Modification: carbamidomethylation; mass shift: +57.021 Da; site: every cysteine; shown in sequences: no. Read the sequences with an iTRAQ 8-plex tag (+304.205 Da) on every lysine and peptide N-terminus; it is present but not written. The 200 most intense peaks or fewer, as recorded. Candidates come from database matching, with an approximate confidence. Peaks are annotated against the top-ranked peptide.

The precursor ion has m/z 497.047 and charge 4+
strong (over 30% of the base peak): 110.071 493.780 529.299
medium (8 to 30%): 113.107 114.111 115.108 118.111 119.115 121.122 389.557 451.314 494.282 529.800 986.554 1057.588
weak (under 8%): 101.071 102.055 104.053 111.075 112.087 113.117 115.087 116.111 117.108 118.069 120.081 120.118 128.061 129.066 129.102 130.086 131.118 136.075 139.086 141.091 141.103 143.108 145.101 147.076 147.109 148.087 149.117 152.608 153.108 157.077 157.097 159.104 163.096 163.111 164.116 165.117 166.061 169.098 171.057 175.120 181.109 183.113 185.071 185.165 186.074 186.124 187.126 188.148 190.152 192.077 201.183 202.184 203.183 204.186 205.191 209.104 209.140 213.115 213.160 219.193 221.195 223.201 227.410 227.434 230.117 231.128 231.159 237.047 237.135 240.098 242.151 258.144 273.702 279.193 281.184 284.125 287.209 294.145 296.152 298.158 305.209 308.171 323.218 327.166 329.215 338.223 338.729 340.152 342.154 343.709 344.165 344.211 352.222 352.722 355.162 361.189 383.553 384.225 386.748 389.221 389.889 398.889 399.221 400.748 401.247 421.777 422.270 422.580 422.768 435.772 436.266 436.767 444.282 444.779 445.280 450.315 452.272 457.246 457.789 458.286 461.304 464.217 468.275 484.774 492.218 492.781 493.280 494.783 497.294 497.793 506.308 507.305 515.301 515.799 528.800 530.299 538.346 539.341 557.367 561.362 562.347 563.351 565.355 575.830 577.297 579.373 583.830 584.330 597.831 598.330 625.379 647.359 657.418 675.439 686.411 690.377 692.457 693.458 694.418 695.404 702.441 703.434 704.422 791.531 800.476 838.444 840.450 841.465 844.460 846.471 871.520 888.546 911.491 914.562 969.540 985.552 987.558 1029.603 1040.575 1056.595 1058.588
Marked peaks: 451.314 -> y1 +K, 579.373 -> y2 +Q, 692.457 -> y3 +L, 791.531 -> y4 +V, 231.159 -> b1++ +R, 703.434 -> b3 +IE, 352.222 -> b3++, 400.748 -> b4++ +P, 871.520 -> b5 +A, 436.266 -> b5++, 986.554 -> b6 +D, 493.780 -> b6++, 1057.588 -> b7 +A, 529.299 -> b7++, 597.831 -> b8++ +H, 398.889 -> b8+++, 647.359 -> b9++ +V, 561.362 -> y2-H2O, 562.347 -> y2-NH3, 338.223 -> y3-NH3++, 557.367 -> b2-NH3, 686.411 -> b3-NH3, 343.709 -> b3-NH3++, 484.774 -> b6-H2O++, 1040.575 -> b7-NH3, 675.439 -> a3, 141.103 -> int PA-CO, 169.098 -> int PA, 181.109 -> int AH-CO, 185.165 -> int VL-CO, 209.104 -> int AH, 209.140 -> int HV-CO, 213.160 -> int VL, 237.135 -> int HV, 242.151 -> int LQ, 284.125 -> int PAD, 308.171 -> int AHV, 355.162 -> int PADA, 492.218 -> int PADAH, 101.071 -> imm. Q, 102.055 -> imm. E, 110.071 -> imm. H, 112.087 -> imm. R-NH3, 305.209 -> tag ion, 113.107 -> reporter ion, 113.117 -> reporter ion, 114.111 -> reporter ion, 115.108 -> reporter ion, 116.111 -> reporter ion, 117.108 -> reporter ion, 118.111 -> reporter ion, 119.115 -> reporter ion, 120.118 -> reporter ion, 121.122 -> reporter ion, 111.075 -> imm. H isotope, 344.211 -> b3-NH3++ isotope, 352.722 -> b3++ isotope, 399.221 -> b8+++ isotope, 401.247 -> b4++ isotope, 436.767 -> b5++ isotope, 494.282 -> b6++ isotope, 494.783 -> b6++ 2nd isotope, 529.800 -> b7++ isotope, 530.299 -> b7++ 2nd isotope, 563.351 -> y2-NH3 isotope, 598.330 -> b8++ isotope, 693.458 -> y3 isotope, 987.558 -> b6 isotope, 1058.588 -> b7 isotope
Assignment: RIEPADAHVLQK
Confidence: 99%
PTMs: only the fixed ones | Calculated monoisotopic mass: 1984.1679 Da | Bonds covered: 10 of 11 | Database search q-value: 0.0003 | From protein: N-alpha-acetyltransferase 50 (NAA50, A0A8C2NAP5) | Protein positions: 153-164 | Observed mass: 1984.159 Da | Residues whose order the peaks leave open: I2-E3

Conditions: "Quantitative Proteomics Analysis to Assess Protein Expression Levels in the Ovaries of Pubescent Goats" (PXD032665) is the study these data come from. The sample was taken from Capra hircus. The sample: strain: Anhui white goat; material: ovary; itraq mix: prepubertal and pubertal ovaries. Proteolytic enzyme: trypsin. Data were collected on Q Exactive HF.